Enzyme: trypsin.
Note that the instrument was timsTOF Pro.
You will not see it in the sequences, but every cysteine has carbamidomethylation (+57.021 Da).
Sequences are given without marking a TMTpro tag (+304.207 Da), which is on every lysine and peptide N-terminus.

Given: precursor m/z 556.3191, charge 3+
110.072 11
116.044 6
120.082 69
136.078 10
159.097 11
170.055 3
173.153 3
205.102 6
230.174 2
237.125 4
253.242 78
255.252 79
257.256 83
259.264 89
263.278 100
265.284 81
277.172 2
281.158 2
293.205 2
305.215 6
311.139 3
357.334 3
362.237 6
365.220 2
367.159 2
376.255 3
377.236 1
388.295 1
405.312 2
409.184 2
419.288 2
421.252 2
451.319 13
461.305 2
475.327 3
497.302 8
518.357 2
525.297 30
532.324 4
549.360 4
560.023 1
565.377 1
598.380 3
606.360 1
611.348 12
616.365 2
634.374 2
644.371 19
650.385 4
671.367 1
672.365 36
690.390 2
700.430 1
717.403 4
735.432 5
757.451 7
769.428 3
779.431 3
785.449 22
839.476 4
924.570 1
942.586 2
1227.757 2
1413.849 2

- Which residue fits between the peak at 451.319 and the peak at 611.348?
  They sit 160.029 apart, and that matches cysteine (C) with carbamidomethylation (residue mass 160.031).

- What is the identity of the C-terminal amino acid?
  K, that is, lysine.

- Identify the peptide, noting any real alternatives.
  GYFLISACK, firm, 99%

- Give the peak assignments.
  imm. F: 120.08
b3: 672.37
b2: 525.30
b4: 785.45
a3: 644.37
y1: 451.32
y2: 611.35
a2: 497.30
a4: 757.45
b1: 362.24
cleaved tag: 305.22

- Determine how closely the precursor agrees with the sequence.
  Calculated m/z 556.3209 implies an error of -3.3 ppm.

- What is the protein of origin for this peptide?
  Serine-threonine kinase receptor-associated protein (Strap, A0A8C2LHH8), residues 29 to 37.